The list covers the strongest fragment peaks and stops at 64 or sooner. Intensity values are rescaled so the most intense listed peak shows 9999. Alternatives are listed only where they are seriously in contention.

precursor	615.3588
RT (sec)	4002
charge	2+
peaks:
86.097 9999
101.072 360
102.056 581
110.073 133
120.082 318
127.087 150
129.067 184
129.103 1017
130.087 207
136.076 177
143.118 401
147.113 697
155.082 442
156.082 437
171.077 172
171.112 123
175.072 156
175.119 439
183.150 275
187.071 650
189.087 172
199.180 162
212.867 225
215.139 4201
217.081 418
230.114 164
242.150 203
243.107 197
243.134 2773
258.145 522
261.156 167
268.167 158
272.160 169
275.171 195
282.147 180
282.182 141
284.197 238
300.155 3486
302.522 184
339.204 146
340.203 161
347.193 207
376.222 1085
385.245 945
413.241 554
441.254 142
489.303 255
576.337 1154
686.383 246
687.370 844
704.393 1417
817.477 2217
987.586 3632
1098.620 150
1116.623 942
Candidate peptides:
  IEGLIQSLTQK, almost certain
Modifications: none
Molecular formula: C54H96N14O18
Mass error: +0.3 ppm
Matched intensity: 88%
Order not fixed by the main ion series: none
Interpreted peaks:
imm(L/I): 86.097
imm(Q): 101.072
imm(E): 102.056
y1-H2O: 129.103
y1-NH3: 130.087
int GL-CO: 143.118
y1: 147.113
int GL: 171.112
int EG: 187.071
a2: 215.139
int TQ: 230.114
int IQ: 242.150
b2: 243.134
y2-NH3: 258.145
a3: 272.160
y2: 275.171
b3-H2O: 282.147
int GLI: 284.197
b3: 300.155
y3: 376.222
a4: 385.245
b4: 413.241
y4: 489.303
y5: 576.337
y6-H2O: 686.383
y6-NH3: 687.370
y6: 704.393
y7: 817.477
y9: 987.586
y10-H2O: 1098.620
y10: 1116.623

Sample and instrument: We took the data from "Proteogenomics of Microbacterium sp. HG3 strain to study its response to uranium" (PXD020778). Sample species: Microbacterium sp. Sample details: strain: HG3. The proteins had been digested by trypsin. Measured on Q Exactive HF.